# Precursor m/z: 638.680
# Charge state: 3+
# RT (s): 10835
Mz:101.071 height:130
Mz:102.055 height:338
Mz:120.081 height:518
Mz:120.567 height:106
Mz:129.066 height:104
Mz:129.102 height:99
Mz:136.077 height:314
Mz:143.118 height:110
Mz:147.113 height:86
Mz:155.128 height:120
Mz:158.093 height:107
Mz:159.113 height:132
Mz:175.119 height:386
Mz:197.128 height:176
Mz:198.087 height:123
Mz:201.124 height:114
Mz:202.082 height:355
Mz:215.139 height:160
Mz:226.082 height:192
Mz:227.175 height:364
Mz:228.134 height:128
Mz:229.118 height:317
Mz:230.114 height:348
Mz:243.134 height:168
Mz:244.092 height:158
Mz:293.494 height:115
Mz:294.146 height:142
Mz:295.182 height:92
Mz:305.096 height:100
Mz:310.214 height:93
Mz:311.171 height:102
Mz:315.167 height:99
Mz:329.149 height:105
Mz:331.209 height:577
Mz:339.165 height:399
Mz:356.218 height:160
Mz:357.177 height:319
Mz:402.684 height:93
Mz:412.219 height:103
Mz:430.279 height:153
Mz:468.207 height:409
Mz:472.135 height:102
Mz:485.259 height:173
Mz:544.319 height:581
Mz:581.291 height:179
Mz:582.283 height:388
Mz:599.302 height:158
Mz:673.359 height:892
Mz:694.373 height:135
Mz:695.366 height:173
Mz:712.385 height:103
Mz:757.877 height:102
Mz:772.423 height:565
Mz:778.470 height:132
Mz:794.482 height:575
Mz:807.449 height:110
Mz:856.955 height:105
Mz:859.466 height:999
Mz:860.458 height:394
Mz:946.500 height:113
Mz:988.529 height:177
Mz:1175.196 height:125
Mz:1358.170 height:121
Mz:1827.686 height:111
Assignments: 175.119: y1 +R; 331.209: y3 +GV; 430.279: y4 +V; 544.319: y5 +N; 673.359: y6 +E; 772.423: y7 +V; 859.466: y8 +S; 244.092: b2 +EN; 357.177: b3 +L; 599.302: b5 +EL; 712.385: b6 +I; 158.093: y1-NH3; 485.259: y9-H2O²⁺; 226.082: b2-H2O; 339.165: b3-H2O; 468.207: b4-H2O; 581.291: b5-H2O; 582.283: b5-NH3; 694.373: b6-H2O; 695.366: b6-NH3; 807.449: b7-H2O; 102.055: a1; 197.128: internal LT-H2O; 201.124: internal VE-CO; 215.139: internal LT; 227.175: internal LI; 228.134: internal NL; 229.118: internal VE; 230.114: internal TQ; 243.134: internal LE; 315.167: internal QSV; 356.218: internal LEL; 101.071: imm Q
Best hit: ENLELILTQSVENVGVR at M+1 (75%); else ENLELILTQ[+0.9840]SVENVGVR (15%)
A deamidated peptide is hard to tell from a heavier isotope of the unmodified one.
Protein match: Large ribosomal subunit protein bL9m (MRPL9, Q9BYD2); Species: Homo sapiens; Precursor neutral mass: 1913.018 Da (M+1 peak)

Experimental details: The sample analysed here came from Homo sapiens. Conditions of this sample: material: prostate tissue, FFPE radical prostatectomy; method: Super-SILAC spike-in standard, Q Exactive; extract: whole cell protein extract, FASP digest, SAX fractionation. Digestion enzyme: trypsin. For these spectra the fragmentation method was HCD.